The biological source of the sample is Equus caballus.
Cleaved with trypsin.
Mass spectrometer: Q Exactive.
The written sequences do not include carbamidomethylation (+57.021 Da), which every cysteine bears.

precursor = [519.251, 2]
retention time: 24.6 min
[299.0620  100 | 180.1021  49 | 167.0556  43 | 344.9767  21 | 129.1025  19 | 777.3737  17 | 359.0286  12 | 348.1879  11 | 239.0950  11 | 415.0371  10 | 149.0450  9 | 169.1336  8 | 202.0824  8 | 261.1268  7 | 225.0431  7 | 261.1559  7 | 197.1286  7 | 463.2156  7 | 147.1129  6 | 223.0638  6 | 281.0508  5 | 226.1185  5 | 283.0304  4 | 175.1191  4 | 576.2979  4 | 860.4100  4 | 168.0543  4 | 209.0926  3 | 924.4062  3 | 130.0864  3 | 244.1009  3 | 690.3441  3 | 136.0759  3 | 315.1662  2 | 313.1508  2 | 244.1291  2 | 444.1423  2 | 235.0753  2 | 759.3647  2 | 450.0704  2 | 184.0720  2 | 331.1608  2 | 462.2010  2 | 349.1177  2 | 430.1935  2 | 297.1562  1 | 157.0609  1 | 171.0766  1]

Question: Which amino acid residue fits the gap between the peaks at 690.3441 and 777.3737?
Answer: Spacing 87.0296 -> serine (S), residue mass 87.0320.

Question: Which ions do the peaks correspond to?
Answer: y1 +K at 147.1129 | y2 +N at 261.1559 | y3 +S at 348.1879 | y4 +D at 463.2156 | y5 +L at 576.2979 | y6 +N at 690.3441 | y7 +S at 777.3737 | y8 +M[Oxidation] at 924.4062 | b2 +LM[Oxidation] at 261.1268 | b4 +SN at 462.2010 | y1-H2O at 129.1025 | y1-NH3 at 130.0864 | y2-NH3 at 244.1291 | y3-NH3 at 331.1608 | y7-H2O at 759.3647 | y8-CH4SO at 860.4100 | b2-CH4SO at 197.1286

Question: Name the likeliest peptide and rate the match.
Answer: LM[Oxidation]SNLDSNK
Match confidence: 99%

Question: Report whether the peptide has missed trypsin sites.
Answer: Missed sites: 0.

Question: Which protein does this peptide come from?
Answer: Protein S100 (S100A4, F6UF75), residues 58 to 66.

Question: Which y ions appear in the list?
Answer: y1, y2, y3, y4, y5, y6, y7 and y8.